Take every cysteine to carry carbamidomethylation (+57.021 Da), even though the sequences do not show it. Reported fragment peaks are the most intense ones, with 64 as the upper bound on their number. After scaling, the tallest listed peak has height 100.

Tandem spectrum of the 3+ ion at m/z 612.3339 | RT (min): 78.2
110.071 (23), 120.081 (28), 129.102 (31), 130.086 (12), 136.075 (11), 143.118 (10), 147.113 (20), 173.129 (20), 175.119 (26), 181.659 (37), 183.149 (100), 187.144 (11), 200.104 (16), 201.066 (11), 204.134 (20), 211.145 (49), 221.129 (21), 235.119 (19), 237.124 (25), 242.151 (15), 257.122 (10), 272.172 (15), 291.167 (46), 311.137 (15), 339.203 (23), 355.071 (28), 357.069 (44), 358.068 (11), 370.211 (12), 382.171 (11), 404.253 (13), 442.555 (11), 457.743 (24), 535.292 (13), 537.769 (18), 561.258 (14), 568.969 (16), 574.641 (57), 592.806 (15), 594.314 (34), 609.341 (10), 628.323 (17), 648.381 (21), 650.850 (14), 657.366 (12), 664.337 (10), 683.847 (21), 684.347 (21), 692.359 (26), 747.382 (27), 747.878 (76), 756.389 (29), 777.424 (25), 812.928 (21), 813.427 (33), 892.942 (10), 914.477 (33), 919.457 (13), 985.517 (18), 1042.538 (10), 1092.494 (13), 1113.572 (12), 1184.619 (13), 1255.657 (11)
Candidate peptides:
1) LPIQQAAQAHELMLSGK | very strong
Elemental formula: C80H135N23O24S | Intensity explained: 67% | Cleavages seen: 16 of 16 | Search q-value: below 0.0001 | Protein match: Probable oxidoreductase (Rv3777, P72043) | Neutral mass: 1833.980 Da | Order taken from the database: none
Annotated peaks: y1 at 147.113 | y2 at 204.134 | y3 at 291.167 | y4 at 404.253 | y5 at 535.292 | y6 at 648.381 | y7 at 777.424 | y8 at 914.477 | y8^2 at 457.743 | y9 at 985.517 | y10 at 1113.572 | y11 at 1184.619 | y11^2 at 592.806 | y12 at 1255.657 | y12^2 at 628.323 | y13^2 at 692.359 | y14^2 at 756.389 | y15^2 at 812.928 | y16^3 at 574.641 | b2 at 211.145 | b11^2 at 594.314 | b12^2 at 650.850 | y1-18 at 129.102 | y1-17 at 130.086 | y13-17^2 at 683.847 | y14-18^2 at 747.382 | y14-17^2 at 747.878 | a2 at 183.149 | int(QA) at 200.104 | int(IQ) at 242.151 | int(PIQ) at 339.203 | int(IQQ) at 370.211 | int(PIQQAA) at 609.341 | imm H at 110.071 | y13-17^2 13C at 684.347 | y15^2 13C at 813.427

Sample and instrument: Material from Mycobacterium tuberculosis H37Rv was analysed. Cleavage enzyme: trypsin. Note that the instrument was Orbitrap Eclipse.